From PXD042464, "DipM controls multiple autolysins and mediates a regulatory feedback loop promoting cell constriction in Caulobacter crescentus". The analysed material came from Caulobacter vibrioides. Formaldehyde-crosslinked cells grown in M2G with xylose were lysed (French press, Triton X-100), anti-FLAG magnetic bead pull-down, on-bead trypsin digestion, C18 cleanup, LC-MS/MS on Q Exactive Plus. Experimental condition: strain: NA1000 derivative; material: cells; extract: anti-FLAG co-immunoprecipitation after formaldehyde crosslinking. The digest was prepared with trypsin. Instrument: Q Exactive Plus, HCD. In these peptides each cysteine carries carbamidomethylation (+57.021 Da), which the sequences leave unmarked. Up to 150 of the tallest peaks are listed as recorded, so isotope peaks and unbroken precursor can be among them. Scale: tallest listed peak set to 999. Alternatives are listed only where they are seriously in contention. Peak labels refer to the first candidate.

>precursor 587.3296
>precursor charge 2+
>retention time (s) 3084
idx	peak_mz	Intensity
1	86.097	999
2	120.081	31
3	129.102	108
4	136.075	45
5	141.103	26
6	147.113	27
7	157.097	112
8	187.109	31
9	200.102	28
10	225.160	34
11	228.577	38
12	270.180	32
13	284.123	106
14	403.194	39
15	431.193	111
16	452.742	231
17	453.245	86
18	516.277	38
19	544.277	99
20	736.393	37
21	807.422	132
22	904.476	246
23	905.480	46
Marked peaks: 147.113 is y(1) +K, 736.393 is y(6), 807.422 is y(7) +A, 904.476 is y(8) +P, 452.742 is y(8)^2, 157.097 is b(2) +GV, 270.180 is b(3) +I, 129.102 is a(2), 284.123 is PAD internal, 431.193 is PADF internal, 544.277 is PADFI internal, 86.097 is L/I immonium, 120.081 is F immonium, 453.245 is y(8)^2 13C, 905.480 is y(8) 13C
Sequences that fit: {"GVIPADFIVDK": "99%"}
Formula: C55H88N12O16; Monoisotopic mass: 1172.6441 Da; Intensity explained: 90%; Backbone bonds with an ion: 5 of 10; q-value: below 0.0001; Taxon: Caulobacter vibrioides; Precursor neutral mass: 1172.645 Da